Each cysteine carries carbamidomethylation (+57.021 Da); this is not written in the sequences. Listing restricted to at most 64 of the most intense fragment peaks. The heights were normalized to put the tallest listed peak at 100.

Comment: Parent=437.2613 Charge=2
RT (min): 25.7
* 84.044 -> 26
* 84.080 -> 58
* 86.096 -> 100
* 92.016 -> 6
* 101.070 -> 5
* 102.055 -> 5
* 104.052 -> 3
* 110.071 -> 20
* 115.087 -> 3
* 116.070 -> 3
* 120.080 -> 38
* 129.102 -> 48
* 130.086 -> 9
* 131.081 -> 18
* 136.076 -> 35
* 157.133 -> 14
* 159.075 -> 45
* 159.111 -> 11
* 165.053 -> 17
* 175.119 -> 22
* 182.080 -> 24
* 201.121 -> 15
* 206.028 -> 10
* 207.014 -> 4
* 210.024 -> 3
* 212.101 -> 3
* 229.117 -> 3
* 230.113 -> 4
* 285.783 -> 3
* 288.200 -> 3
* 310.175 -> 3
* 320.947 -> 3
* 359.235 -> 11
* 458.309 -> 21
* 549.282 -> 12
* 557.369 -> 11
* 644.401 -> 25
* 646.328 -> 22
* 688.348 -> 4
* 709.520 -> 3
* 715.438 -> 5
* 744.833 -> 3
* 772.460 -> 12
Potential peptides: {"TGASVVAIR": "99%"}
Calculated mass: 872.5080 Da
Precursor mass error: +0.1 ppm
Bond coverage: 8 of 8
Protein match: Heterochromatin protein 1-binding protein 3 (Hp1bp3, Q3TEA8)
Organism: Mus musculus
Annotated peaks: y1 175.119 | y2 288.200 | y3 359.235 | y4 458.309 | y5 557.369 | y6 644.401 | y7 715.438 | y8 772.460 | b2 159.075 | b3 230.113 | b3-H2O 212.101 | a2 131.081 | imm(L/I) 86.096

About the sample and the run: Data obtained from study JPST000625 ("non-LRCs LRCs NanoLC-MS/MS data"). The sample material stems from Mus musculus. Recorded for this sample: material: neural progenitor cells (CD133+CD24–), lateral ganglionic eminence; genotype: Tet-on H2B-GFP transgenic; treatment: doxycycline pulse at E9.5; time: embryonic day 17.5. Proteins were cut into peptides with trypsin. Note that the instrument was Q Exactive.